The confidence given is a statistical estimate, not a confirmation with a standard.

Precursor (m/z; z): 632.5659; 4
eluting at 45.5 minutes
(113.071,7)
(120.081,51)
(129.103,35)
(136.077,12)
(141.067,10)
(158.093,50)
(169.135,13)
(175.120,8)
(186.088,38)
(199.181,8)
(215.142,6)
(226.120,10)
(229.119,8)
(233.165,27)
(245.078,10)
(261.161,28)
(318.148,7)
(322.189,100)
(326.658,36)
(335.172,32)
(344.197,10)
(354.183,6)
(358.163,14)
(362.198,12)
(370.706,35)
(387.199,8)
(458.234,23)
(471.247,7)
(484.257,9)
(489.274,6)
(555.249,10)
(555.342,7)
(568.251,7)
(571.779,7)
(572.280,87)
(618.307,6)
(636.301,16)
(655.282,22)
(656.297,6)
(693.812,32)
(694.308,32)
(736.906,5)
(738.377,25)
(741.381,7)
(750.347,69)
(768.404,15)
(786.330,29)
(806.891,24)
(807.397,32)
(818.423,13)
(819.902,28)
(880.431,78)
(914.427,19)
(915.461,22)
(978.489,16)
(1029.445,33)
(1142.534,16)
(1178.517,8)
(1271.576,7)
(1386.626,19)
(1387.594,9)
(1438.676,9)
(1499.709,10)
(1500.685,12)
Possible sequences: {"NAGSKNPVFLLDEIDKMSMDFR": "99%"}
Mods: none; Molecular formula: C110H175N29O35S2; Bonds covered: 17 of 21
Peaks accounted for:
120.081: Imm-F
158.093: a2
175.120: y1
186.088: b2
229.119: internal LD
233.165: internal FL-CO
245.078: internal DE
261.161: internal FL
322.189: y2
326.658: b7-NH3^2+
335.172: b7^2+
344.197: internal PVF
358.163: internal LDE
387.199: internal GSKN
458.234: b5
471.247: internal LLDE
489.274: internal FLLD
555.249: b6-NH3
568.251: y4
571.779: y9^2+
572.280: b6
636.301: y10^2+
655.282: y5
693.812: y11^2+
694.308: y11^2+ 13C
741.381: b14-NH3^2+
750.347: y12^2+
768.404: b8
786.330: y6
806.891: y13^2+
807.397: b15^2+
880.431: y14^2+
914.427: y7
915.461: b9
978.489: y16^2+
1029.445: y8
1142.534: y9
1271.576: y10
1386.626: y11
1499.709: y12

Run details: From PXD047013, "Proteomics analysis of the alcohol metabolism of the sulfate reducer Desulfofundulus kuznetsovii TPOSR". The sample material stems from Desulfofundulus sp. TPOSR. The sample: strain: TPOSR (DSM 110707); genome: GCF_011393055.1; material: cells; treatment: lactate (20 mM) as electron donor; time: mid-exponential phase. Protein digestion was performed with trypsin. Precursors were fragmented using HCD; instrument: Orbitrap Exploris 480.